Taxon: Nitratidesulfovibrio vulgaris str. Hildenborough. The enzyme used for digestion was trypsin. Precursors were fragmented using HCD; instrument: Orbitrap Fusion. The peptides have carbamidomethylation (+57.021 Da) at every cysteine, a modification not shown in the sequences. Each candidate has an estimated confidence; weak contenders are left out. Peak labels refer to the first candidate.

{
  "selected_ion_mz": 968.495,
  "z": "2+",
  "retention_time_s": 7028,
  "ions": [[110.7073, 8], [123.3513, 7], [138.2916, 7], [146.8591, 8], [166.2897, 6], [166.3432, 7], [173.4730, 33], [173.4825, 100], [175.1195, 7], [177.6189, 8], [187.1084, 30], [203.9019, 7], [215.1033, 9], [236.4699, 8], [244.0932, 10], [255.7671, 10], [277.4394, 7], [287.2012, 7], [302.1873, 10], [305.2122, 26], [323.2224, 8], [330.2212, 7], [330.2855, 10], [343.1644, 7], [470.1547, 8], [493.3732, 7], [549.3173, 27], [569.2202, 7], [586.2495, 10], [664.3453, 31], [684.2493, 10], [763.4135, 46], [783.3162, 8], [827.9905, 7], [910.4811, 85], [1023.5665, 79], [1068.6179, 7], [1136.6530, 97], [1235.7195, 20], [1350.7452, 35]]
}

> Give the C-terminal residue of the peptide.
Arginine [R].

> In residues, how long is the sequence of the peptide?
Number of residues: 16.

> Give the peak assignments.
1136.6530: y9 | 910.4811: y7 | 1023.5665: y8 | 763.4135: y6 | 1350.7452: y11 | 664.3453: y5 | 187.1084: a2 | 549.3173: y4 | 1235.7195: y10 | 586.2495: b5 | 244.0932: internal EN | 684.2493: b6-NH3 | 215.1033: b2 | 783.3162: b7-NH3 | 569.2202: b5-NH3 | 343.1644: internal VEN | 175.1195: y1

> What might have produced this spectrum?
DVENQDVLLFVDNIFR 99%